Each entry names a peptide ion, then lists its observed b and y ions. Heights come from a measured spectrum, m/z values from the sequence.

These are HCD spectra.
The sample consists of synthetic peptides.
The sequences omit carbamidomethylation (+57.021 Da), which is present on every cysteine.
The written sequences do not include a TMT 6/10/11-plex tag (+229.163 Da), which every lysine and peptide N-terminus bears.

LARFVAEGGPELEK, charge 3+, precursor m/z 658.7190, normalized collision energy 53
285.700 548 b3²⁺
343.254 999 b1
359.234 81 b4²⁺
376.276 725 y1
408.768 64 b5²⁺
414.291 660 b2
444.287 64 b6²⁺
505.318 435 y2
508.808 113 b7²⁺
537.319 161 b8²⁺
565.830 177 b9²⁺
570.393 145 b3
614.356 81 b10²⁺
618.402 210 y3
717.461 48 b4
747.445 97 y4
816.529 32 b5
844.498 32 y5
887.566 32 b6
1016.609 48 b7
1073.630 32 b8
1130.652 81 b9

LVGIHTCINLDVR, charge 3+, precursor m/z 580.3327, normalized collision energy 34
175.119 130 y1
274.187 999 y2
343.254 40 b1
375.247 230 b5²⁺
389.214 30 y3
425.771 160 b6²⁺
442.323 40 b2
499.344 210 b3
502.298 40 y4
505.786 170 b7²⁺
562.328 80 b8²⁺
564.285 40 y9²⁺
612.428 480 b4
616.341 170 y5
619.350 120 b9²⁺
649.338 10 y11²⁺
675.892 40 b10²⁺
729.425 180 y6
733.405 440 b11²⁺
749.487 90 b5
850.535 20 b6
889.456 200 y7
990.504 190 y8
1127.563 10 y9

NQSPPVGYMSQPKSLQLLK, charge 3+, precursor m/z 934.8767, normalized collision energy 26
344.213 200 b1
376.276 400 y1
472.272 400 b2
489.360 200 y2
559.304 799 b3
602.444 200 y3
692.968 799 y8²⁺
730.502 200 y4
756.997 100 y9²⁺
800.514 100 y10²⁺
852.478 200 b6
909.499 200 b7
930.619 200 y6
937.006 200 b13²⁺
976.076 200 y13²⁺
980.522 200 b14²⁺
1037.064 100 b15²⁺
1072.562 100 b8
1074.137 100 y15²⁺
1101.093 100 b16²⁺
1122.663 999 y16²⁺
1157.635 200 b17²⁺
1166.179 300 y17²⁺
1203.603 100 b9
1214.177 100 b18²⁺
1384.929 400 y8
1418.694 200 b11

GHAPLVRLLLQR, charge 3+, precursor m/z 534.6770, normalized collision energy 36
175.119 999 y1
212.629 132 b2²⁺
248.147 207 b3²⁺
287.192 132 b1
296.674 302 b4²⁺
303.178 75 y2
353.216 396 b5²⁺
399.769 57 y6²⁺
402.750 75 b6²⁺
416.262 151 y3
424.251 452 b2
449.303 113 y7²⁺
480.801 320 b7²⁺
495.288 961 b3
505.845 38 y8²⁺
529.346 716 y4
537.343 151 b8²⁺
554.372 189 y9²⁺
589.890 189 y10²⁺
593.885 396 b9²⁺
642.430 528 y5
650.427 584 b10²⁺
658.420 151 y11²⁺
705.424 189 b5
714.456 641 b11²⁺
804.493 75 b6
1073.678 38 b8

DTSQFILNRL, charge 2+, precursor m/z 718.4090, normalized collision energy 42
132.102 20 y1
288.203 140 y2
345.197 719 b1
402.246 210 y3
446.245 200 b2
515.330 140 y4
533.277 280 b3
628.414 70 y5
652.862 80 b9²⁺
661.335 999 b4
775.482 70 y6
808.404 799 b5
903.541 40 y7
921.488 250 b6
990.573 90 y8
1034.572 60 b7
1091.621 250 y9
1148.615 50 b8

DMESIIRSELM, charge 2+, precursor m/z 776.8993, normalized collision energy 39
150.058 147 y1
263.142 176 y2
345.197 881 b1
476.238 264 b2
537.794 441 b7²⁺
581.310 118 b8²⁺
605.280 411 b3
635.318 88 y5
645.832 558 b9²⁺
692.312 940 b4
702.374 176 b10²⁺
748.402 118 y6
805.396 999 b5
861.486 88 y7
918.480 382 b6
948.518 382 y8
1077.561 323 y9
1208.601 588 y10

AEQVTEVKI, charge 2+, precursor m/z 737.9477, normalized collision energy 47
301.207 639 b1
430.250 999 b2
489.360 320 y2
558.308 989 b3
588.428 150 y3
657.377 330 b4
717.471 60 y4
758.425 190 b5
818.518 80 y5
887.467 230 b6
917.587 20 y6
986.536 50 b7